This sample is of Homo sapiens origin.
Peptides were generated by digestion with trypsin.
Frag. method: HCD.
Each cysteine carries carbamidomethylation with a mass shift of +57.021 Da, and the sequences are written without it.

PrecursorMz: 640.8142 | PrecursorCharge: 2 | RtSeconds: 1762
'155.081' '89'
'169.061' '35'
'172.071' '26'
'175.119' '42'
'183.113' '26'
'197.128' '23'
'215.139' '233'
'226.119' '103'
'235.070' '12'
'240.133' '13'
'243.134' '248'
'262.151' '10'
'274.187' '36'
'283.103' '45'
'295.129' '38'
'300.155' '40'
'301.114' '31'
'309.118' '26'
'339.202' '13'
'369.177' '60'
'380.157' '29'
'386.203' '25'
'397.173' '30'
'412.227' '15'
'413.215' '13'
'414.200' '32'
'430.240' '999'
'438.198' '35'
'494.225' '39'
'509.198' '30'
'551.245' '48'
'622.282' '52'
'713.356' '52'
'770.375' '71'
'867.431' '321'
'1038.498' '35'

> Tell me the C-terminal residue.
Arginine, R.

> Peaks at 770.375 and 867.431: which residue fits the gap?
The separation is 97.056, consistent with proline (P) at residue mass 97.053.

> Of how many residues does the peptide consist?
It has 13 residues.

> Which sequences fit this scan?
LEGNPGAPDPASR
P(correct): 99%
Also possible: nothing close

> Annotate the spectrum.
175.119 y1 | 262.151 y2 | 430.240 y4 | 713.356 y7 | 770.375 y8 | 867.431 y9 | 1038.498 y11 | 243.134 b2 | 300.155 b3 | 414.200 b4 | 412.227 y4-H2O | 413.215 y4-NH3 | 397.173 b4-NH3 | 494.225 b5-NH3 | 551.245 b6-NH3 | 622.282 b7-NH3 | 215.139 a2 | 386.203 a4 | 155.081 int(PG) | 172.071 int(GN) | 226.119 int(PGA) | 283.103 int(EGN-H2O) | 301.114 int(EGN) | 438.198 int(PGAPD)

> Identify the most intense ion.
m/z 430.240, ion y4, the last 4 residues (PASR), charge 1+.

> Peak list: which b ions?
b2, b3 and b4.